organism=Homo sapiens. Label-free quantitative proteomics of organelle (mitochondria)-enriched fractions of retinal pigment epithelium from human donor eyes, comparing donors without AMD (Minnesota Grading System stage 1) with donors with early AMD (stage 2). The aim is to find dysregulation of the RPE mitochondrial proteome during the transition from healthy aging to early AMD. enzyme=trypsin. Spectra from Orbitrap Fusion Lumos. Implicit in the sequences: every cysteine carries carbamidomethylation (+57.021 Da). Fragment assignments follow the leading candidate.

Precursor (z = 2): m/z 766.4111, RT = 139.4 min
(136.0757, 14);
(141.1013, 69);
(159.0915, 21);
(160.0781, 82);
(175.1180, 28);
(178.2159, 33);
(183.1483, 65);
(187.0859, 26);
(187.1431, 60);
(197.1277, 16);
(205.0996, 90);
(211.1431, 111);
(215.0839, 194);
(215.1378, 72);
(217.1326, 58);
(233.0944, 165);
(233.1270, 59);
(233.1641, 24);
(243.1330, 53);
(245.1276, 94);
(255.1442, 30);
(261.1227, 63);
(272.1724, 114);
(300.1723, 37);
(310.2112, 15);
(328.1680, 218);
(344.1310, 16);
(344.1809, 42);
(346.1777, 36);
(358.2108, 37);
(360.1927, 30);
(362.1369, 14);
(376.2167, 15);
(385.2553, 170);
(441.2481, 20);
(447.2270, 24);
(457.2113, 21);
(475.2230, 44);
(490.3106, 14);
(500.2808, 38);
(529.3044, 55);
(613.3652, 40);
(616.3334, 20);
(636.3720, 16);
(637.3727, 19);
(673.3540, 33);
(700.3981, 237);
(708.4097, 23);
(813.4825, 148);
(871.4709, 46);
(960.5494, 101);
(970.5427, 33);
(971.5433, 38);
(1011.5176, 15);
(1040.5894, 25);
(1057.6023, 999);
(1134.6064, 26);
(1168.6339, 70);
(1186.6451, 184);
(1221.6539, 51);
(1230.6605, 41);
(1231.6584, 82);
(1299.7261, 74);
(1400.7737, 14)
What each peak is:
175.1180,y1
272.1724,y2
385.2553,y3
500.2808,y4
613.3652,y5
700.3981,y6
813.4825,y7
960.5494,y8
1057.6023,y9
529.3044,y9(2+)
1186.6451,y10
1299.7261,y11
1400.7737,y12
233.0944,b2
346.1777,b3
475.2230,b4
255.1442,y2-17
1168.6339,y10-18
215.0839,b2-18
328.1680,b3-18
457.2113,b4-18
205.0996,a2
447.2270,a4
183.1483,int LP-28
187.1431,int TI-28
197.1277,int TI-18
211.1431,int LP
215.1378,int TI
217.1326,int PF-28
243.1330,int IE
245.1276,int PF
344.1809,int TIE
358.2108,int PFI
673.3540,int PFISLD
First choice: MTIEPFISLDLPR 99%
Molecular formula: C70H114N16O20S | Calculated mass: 1530.8116 Da | Precursor mass error: -2.6 ppm | Bonds covered: 12 of 12 | Protein match: Tyrosine-protein phosphatase non-receptor type 13 (PTPN13, Q12923) | Protein's organism: Homo sapiens | Neutral mass: 1530.808 Da